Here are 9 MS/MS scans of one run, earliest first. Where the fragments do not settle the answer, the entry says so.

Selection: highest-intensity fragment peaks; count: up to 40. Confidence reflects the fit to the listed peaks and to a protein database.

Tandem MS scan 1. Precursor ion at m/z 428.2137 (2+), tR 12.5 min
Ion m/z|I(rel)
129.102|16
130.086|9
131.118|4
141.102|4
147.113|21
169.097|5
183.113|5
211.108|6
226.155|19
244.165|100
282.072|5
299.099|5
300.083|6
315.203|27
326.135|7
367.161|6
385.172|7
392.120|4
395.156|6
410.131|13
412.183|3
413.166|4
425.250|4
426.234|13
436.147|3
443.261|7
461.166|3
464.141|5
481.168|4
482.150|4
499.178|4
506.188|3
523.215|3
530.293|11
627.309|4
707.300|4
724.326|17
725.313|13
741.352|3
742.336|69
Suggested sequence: LN(-17.03)DSQAPK, 75%; or something unlisted, 25%
What each peak is: {"y1 +K": 147.11, "y2 +P": 244.17, "y3 +A": 315.20, "y4 +Q": 443.26, "y5 +S": 530.29, "y7 +N(-17.03)D": 742.34, "b2 +LN(-17.03)": 211.11, "b3 +D": 326.14, "b4 +S": 413.17, "y1-H2O": 129.10, "y1-NH3": 130.09, "y2-H2O": 226.16, "y4-H2O": 425.25, "y4-NH3": 426.23, "y6-H2O": 627.31, "y7-H2O": 724.33, "y7-NH3": 725.31, "b4-H2O": 395.16, "b5-H2O": 523.22, "a2": 183.11, "a4": 385.17, "internal AP-CO": 141.10, "internal AP": 169.10, "internal N(-17.03)DS-H2O": 282.07, "internal N(-17.03)DS": 300.08}

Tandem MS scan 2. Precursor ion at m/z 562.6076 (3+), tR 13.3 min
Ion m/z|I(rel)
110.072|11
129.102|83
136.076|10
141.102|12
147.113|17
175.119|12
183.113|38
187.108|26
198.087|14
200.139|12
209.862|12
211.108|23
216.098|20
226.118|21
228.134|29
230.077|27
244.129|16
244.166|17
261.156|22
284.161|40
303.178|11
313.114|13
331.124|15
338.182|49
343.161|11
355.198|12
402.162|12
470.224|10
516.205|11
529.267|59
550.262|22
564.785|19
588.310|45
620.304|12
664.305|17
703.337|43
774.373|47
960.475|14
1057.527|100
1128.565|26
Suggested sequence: LNDSQAPK(+58.01)ADAQQNK, 75%; or something unlisted, 25%
What each peak is: {"y1 +K": 147.11, "y2 +N": 261.16, "y5 +AQQ": 588.31, "y6 +D": 703.34, "y7 +A": 774.37, "y8 +K(+58.01)": 960.48, "y9 +P": 1057.53, "y9++": 529.27, "y10 +A": 1128.57, "y10++": 564.79, "b2 +LN": 228.13, "b3 +D": 343.16, "y1-H2O": 129.10, "y2-NH3": 244.13, "y11-NH3++": 620.30, "b2-NH3": 211.11, "a2": 200.14, "internal SQ-H2O": 198.09, "internal SQ": 216.10, "internal ND": 230.08, "internal PK(+58.01)": 284.16, "internal DSQ-H2O": 313.11, "internal DSQ": 331.12, "internal APK(+58.01)": 355.20, "internal DSQA": 402.16, "internal PK(+58.01)AD": 470.22}

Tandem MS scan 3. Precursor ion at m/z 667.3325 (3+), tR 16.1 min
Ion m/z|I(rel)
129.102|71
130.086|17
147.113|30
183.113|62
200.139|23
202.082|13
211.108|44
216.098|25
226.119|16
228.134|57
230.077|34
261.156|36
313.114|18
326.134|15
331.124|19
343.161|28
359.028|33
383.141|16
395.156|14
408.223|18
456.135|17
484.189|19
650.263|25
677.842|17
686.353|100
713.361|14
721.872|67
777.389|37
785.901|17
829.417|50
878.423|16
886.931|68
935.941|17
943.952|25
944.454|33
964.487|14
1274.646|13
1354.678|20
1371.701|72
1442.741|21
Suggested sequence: LNDSQAPKADAQQN(-17.03)KFNK, 35%; or LNDSQAPKADAQQ(-17.03)NKFNK, 20%; or LNDSQAPKADAQ(-17.03)QNKFNK, 15%; or something unlisted, 30%
Too few site-determining ions to place the modification firmly.
What each peak is for the first candidate: {"y1 +K": 147.11, "y2 +N": 261.16, "y3 +F": 408.22, "y11": 1274.65, "y12 +P": 1371.70, "y12++": 686.35, "y13 +A": 1442.74, "y13++": 721.87, "y14++ +Q": 785.90, "y15++ +S": 829.42, "y16++ +D": 886.93, "y17++ +N": 943.95, "b2 +LN": 228.13, "b3 +D": 343.16, "y1-H2O": 129.10, "y1-NH3": 130.09, "y12-NH3": 1354.68, "y12-NH3++": 677.84, "y13-NH3++": 713.36, "y14-NH3++": 777.39, "y16-NH3++": 878.42, "b2-NH3": 211.11, "b3-NH3": 326.13, "a2": 200.14, "internal ND-CO": 202.08, "internal SQ": 216.10, "internal N(-17.03)K": 226.12, "internal ND": 230.08, "internal DSQ-H2O": 313.11, "internal DSQ": 331.12, "y17++ iso1": 944.45}

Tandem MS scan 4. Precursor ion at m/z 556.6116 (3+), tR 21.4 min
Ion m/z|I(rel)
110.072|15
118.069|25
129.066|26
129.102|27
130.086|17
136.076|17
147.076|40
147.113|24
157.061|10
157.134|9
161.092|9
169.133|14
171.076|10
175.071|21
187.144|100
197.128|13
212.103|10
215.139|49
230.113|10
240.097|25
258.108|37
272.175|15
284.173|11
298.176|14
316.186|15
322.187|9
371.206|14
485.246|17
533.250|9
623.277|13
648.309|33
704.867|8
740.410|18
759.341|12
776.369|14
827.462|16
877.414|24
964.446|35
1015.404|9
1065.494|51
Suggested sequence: SSTLTLTSTQYNSHK, 99%
Chemical formula: C70H114N20O27
Residues the ladder does not order: T3-L6
What each peak is: {"y1 +K": 147.11, "y2 +H": 284.17, "y3 +S": 371.21, "y4 +N": 485.25, "y5 +Y": 648.31, "y6 +Q": 776.37, "y7 +T": 877.41, "y8 +S": 964.45, "y9 +T": 1065.49, "y9++": 533.25, "b2 +SS": 175.07, "y1-H2O": 129.10, "y1-NH3": 130.09, "y6-NH3": 759.34, "b2-H2O": 157.06, "b3-H2O": 258.11, "a2": 147.08, "internal TL-CO": 187.14, "internal TL-H2O": 197.13, "internal TQ-H2O": 212.10, "internal TL": 215.14, "internal TQ": 230.11, "internal TLT-H2O": 298.18, "internal TLT": 316.19, "immonium H": 110.07, "immonium Y": 136.08}

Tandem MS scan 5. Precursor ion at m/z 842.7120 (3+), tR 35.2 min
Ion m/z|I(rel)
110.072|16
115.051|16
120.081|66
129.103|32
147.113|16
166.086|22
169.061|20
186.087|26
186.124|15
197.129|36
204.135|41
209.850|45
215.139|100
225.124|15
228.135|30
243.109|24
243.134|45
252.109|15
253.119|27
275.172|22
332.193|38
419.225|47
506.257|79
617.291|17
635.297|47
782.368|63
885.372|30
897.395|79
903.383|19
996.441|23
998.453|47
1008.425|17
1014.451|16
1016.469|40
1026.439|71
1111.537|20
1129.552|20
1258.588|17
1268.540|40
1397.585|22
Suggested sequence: EIETYH(+15.99)NLLEGGQEDFESSGAGK, 70%; or something unlisted, 30%
What each peak is: {"y1 +K": 147.11, "y2 +G": 204.14, "y3 +A": 275.17, "y4 +G": 332.19, "y5 +S": 419.23, "y6 +S": 506.26, "y7 +E": 635.30, "y8 +F": 782.37, "y9 +D": 897.40, "y10 +E": 1026.44, "y13 +GGQ": 1268.54, "y14 +E": 1397.59, "b2 +EI": 243.13, "b7": 903.38, "b8 +L": 1016.47, "b9 +L": 1129.55, "b10 +E": 1258.59, "y1-H2O": 129.10, "y2-H2O": 186.12, "y7-H2O": 617.29, "y10-H2O": 1008.43, "b2-H2O": 225.12, "b7-H2O": 885.37, "b8-H2O": 998.45, "b9-H2O": 1111.54, "a2": 215.14, "internal GG": 115.05, "internal GQ": 186.09, "internal NL": 228.14, "internal GGQ": 243.11, "immonium H": 110.07, "immonium F": 120.08}

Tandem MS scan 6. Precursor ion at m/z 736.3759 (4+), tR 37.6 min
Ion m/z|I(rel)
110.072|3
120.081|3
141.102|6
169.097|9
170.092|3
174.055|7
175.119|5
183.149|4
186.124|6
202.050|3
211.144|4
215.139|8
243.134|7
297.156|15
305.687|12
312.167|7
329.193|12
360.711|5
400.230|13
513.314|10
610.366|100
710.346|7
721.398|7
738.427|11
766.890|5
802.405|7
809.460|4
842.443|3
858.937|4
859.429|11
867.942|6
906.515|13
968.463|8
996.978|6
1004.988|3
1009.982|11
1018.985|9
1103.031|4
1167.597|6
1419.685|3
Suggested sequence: LEQEVSRPIDHDLANW(+31.99)TPAQPLAPGR, 90%
Chemical formula: C128H200N38O42
Protein match: Breast cancer anti-estrogen resistance protein 1 (BCAR1, P56945)
Species: Homo sapiens
Residues the ladder does not order: L1-E2, Q3-R7, P8-D10, H11-D12, P24-G25
What each peak is: {"y1 +R": 175.12, "y3 +PG": 329.19, "y4 +A": 400.23, "y5 +L": 513.31, "y6 +P": 610.37, "y6++": 305.69, "y7 +Q": 738.43, "y8 +A": 809.46, "y9 +P": 906.52, "b2 +LE": 243.13, "b7": 842.44, "b10 +PID": 1167.60, "b12 +HD": 1419.69, "b12++": 710.35, "b13++ +L": 766.89, "b14++ +A": 802.41, "b15++ +N": 859.43, "b16++ +W(+31.99)": 968.46, "b17++ +T": 1018.99, "b19++ +PA": 1103.03, "y3-NH3": 312.17, "y7-NH3": 721.40, "b17-H2O++": 1009.98, "a2": 215.14, "internal PA-CO": 141.10, "internal PA": 169.10, "internal PI-CO": 183.15, "internal PI": 211.14, "internal PAQ": 297.16, "immonium H": 110.07}

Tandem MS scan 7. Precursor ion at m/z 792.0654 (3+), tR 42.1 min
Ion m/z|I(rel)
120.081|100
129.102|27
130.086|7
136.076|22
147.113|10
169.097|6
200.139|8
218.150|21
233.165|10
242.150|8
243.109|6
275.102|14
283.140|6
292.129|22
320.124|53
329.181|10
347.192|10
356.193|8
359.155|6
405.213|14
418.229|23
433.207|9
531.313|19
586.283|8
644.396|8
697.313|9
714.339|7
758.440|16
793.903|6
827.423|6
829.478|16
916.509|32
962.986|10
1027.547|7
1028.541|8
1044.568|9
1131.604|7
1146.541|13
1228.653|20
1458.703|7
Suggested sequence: (+27.99)-NGFIQSLKDDPSQSANLLAEAK, 40%; or NGFIQS(+27.99)LKDDPSQSANLLAEAK, 35%; or NGFIQSLK(+27.99)DDPSQSANLLAEAK, 10%; or something unlisted, 15%
Too few site-determining ions to place the modification firmly.
Protein match: Immunoglobulin G-binding protein A (spa, P38507)
Species: Staphylococcus aureus
What each peak is for the first candidate: {"y1 +K": 147.11, "y2 +A": 218.15, "y3 +E": 347.19, "y4 +A": 418.23, "y5 +L": 531.31, "y6 +L": 644.40, "y7 +N": 758.44, "y8 +A": 829.48, "y9 +S": 916.51, "y10 +Q": 1044.57, "y11 +S": 1131.60, "y12 +P": 1228.65, "y15++ +KDD": 793.90, "b10": 1146.54, "y1-H2O": 129.10, "y1-NH3": 130.09, "y2-H2O": 200.14, "y3-H2O": 329.18, "y10-NH3": 1027.55, "internal IQ": 242.15, "internal KDD": 359.16, "immonium F": 120.08}

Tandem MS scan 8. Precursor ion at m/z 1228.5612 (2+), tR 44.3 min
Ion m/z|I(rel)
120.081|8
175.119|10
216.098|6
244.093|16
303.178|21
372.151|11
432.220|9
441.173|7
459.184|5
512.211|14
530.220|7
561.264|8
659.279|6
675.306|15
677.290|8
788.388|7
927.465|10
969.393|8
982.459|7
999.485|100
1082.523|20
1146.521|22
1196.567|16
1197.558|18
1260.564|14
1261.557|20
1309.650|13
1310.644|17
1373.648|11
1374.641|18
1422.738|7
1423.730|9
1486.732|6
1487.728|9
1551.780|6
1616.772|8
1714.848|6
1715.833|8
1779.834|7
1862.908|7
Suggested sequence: DQQSAFYEILN(+0.98)M(+15.99)PNLNEEQR, 60%; or DQQSAFYEILNM(+15.99)PNLNEEQR as its M+1 isotope, 30%
The extra dalton could be deamidation or an isotope peak.
Protein match: Immunoglobulin G-binding protein A (spa, P38507)
Species: Staphylococcus aureus
What each peak is for the first candidate: {"y1 +R": 175.12, "y2 +Q": 303.18, "y3 +E": 432.22, "y4 +E": 561.26, "y5 +N": 675.31, "y6 +L": 788.39, "y8 +PN": 999.49, "y9 +M(+15.99)": 1146.52, "y10 +N(+0.98)": 1261.56, "y11 +L": 1374.64, "y12 +I": 1487.73, "y13 +E": 1616.77, "y14 +Y": 1779.83, "b2 +DQ": 244.09, "b3 +Q": 372.15, "b4 +S": 459.18, "b5 +A": 530.22, "b6 +F": 677.29, "b8 +YE": 969.39, "y8-NH3": 982.46, "y9-CH4SO": 1082.52, "y10-CH4SO": 1197.56, "y14-CH4SO": 1715.83, "b4-H2O": 441.17, "b5-H2O": 512.21, "b6-H2O": 659.28, "a2": 216.10, "immonium F": 120.08}

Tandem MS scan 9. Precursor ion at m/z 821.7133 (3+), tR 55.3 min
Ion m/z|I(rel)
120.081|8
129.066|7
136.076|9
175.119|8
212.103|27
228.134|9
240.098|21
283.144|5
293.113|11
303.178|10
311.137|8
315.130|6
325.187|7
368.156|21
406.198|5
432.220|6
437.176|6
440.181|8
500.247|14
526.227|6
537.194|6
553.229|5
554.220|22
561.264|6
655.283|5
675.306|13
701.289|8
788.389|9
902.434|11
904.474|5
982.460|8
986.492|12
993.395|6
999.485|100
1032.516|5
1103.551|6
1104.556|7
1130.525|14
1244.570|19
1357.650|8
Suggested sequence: EQQN(-17.03)AFYEILNMPNLNEEQR, 70%; or something unlisted, 30%
What each peak is: {"y1 +R": 175.12, "y2 +Q": 303.18, "y3 +E": 432.22, "y4 +E": 561.26, "y5 +N": 675.31, "y6 +L": 788.39, "y7 +N": 902.43, "y8 +P": 999.49, "y8++": 500.25, "y9 +M": 1130.53, "y10 +N": 1244.57, "y11 +L": 1357.65, "b5": 554.22, "b6 +F": 701.29, "b8 +YE": 993.40, "y8-NH3": 982.46, "b2-H2O": 240.10, "b3-H2O": 368.16, "b5-NH3": 537.19, "a5": 526.23, "internal PN": 212.10, "internal LN": 228.13, "internal FY-CO": 283.14, "internal YE": 293.11, "internal FY": 311.14, "internal PNL": 325.19, "internal YEI": 406.20, "internal FYE": 440.18, "immonium F": 120.08, "immonium Y": 136.08}

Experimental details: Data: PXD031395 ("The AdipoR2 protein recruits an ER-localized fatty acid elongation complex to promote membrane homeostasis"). The study's record names Caenorhabditis elegans and Homo sapiens. The sample: strain: HEK293; material: cells; extract: anti-HA immunoprecipitate; method: Q Exactive HF, HCD. Peptides were generated by digestion with trypsin. The data were collected using HCD fragmentation.